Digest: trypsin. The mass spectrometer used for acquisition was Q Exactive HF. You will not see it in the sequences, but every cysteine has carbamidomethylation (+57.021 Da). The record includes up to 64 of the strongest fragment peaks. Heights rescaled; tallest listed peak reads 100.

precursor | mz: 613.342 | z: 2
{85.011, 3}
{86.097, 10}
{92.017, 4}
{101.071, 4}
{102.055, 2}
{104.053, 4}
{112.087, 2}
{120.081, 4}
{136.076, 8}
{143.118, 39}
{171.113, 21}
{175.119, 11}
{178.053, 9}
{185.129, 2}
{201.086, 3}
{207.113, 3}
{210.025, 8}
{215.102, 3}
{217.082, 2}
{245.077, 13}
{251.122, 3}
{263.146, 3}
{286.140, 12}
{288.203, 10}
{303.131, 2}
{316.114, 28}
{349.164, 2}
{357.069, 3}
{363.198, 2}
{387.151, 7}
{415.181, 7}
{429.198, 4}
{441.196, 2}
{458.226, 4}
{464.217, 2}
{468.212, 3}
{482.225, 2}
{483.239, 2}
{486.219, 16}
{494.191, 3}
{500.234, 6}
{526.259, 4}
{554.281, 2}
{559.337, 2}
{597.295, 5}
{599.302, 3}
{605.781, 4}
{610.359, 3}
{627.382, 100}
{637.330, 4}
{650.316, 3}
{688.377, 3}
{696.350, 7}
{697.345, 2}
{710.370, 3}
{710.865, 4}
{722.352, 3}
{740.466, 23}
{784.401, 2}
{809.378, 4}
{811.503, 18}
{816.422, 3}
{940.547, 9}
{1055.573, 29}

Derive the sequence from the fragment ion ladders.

Precursor at m/z 613.342 and 2+, hence neutral mass 1224.669 Da.

The y ladder begins at 19.018 (water plus a proton) and is read from the C-terminus:
y1 175.119: +156.101 = R
y2 288.203: +113.084 = L/I
y(n) 627.382: +339.179 = residues not identified by this step
y(n) 740.466: +113.084 = L/I
y(n) 811.503: +71.037 = A
y(n) 940.547: +129.044 = E
y(n) 1055.573: +115.026 = D
Remaining mass between the last y ion and MH+: 170.10 = a gap, perhaps A + V, or G + L/I

b ladder (N-terminus first), start = proton (1.007):
b2 171.113: +170.106 = a gap, perhaps A + V, or G + L/I
b3 286.140: +115.027 = D
b4 415.181: +129.041 = E
b5 486.219: +71.038 = A
b6 599.302: +113.083 = L/I
b7 696.350: +97.048 = P

Given the precursor mass, the b ion at 696.350 and the y ion at 288.203 break bonds that are 242.13 apart: a gap, perhaps E + L/I, or K + N

Reading, N- to C-terminus: (170.106 Da)DEALP(242.13 Da)LR (unresolved stretches are given as masses). L = Leu or Ile.

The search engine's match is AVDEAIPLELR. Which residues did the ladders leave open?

170.106 = AV (calculated 170.106)
242.13 = LE (calculated 242.127)
Peptide mass: 1224.671 Da (calculated).

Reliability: 99%
Assignments: immonium L/I at 86.097, immonium E at 102.055, immonium R-17 at 112.087, a2 at 143.118, b2 at 171.113, y1 at 175.119, internal AI at 185.129, internal EA at 201.086, internal VD at 215.102, internal DE-28 at 217.082, internal DE at 245.077, b3 at 286.140, y2 at 288.203, internal DEA at 316.114, b4 at 415.181, internal DEAI at 429.198, a5 at 458.226, b5-18 at 468.212, b5 at 486.219, b6 at 599.302, y5-17 at 610.359, y5 at 627.382, b7 at 696.350, y6 at 740.466, y7 at 811.503, y8 at 940.547, y9 at 1055.573